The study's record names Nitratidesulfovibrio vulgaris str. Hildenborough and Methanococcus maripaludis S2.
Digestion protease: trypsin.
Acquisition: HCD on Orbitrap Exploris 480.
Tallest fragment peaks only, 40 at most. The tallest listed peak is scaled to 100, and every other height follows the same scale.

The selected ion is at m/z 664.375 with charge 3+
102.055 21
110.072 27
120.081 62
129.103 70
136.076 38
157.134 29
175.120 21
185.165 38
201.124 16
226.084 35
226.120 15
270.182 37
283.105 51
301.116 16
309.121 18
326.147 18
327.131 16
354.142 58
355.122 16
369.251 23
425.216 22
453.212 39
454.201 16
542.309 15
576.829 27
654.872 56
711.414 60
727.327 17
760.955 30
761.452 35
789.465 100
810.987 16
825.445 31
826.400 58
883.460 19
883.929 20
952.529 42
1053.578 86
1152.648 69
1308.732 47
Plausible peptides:
  ENGAVVIGVVTYPFKIER, 99%
Monoisotopic mass: 1990.0888 Da; Backbone bonds with an ion: 9 of 17; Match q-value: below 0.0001; Protein match: Cell division protein FtsZ (ftsz2, Q6LX52); Organism: Methanococcus maripaludis; Neutral mass: 1990.103 Da; Order taken from the database: E1-G3, A4-V5, G8-V9, P13-E17
Peak assignments:
102.055: a1
120.081: imm F
136.076: imm Y
175.120: y1
201.124: internal-VT
226.084: b2-H2O
270.182: internal-AVV
283.105: b3-H2O
301.116: b3
354.142: b4-H2O
369.251: internal-VVIG
453.212: b5-H2O
576.829: y9^2
654.872: y11^2
711.414: y12^2
760.955: y13^2
761.452: y13^2 M+1
789.465: y6
952.529: y7
1053.578: y8
1152.648: y9
1308.732: y11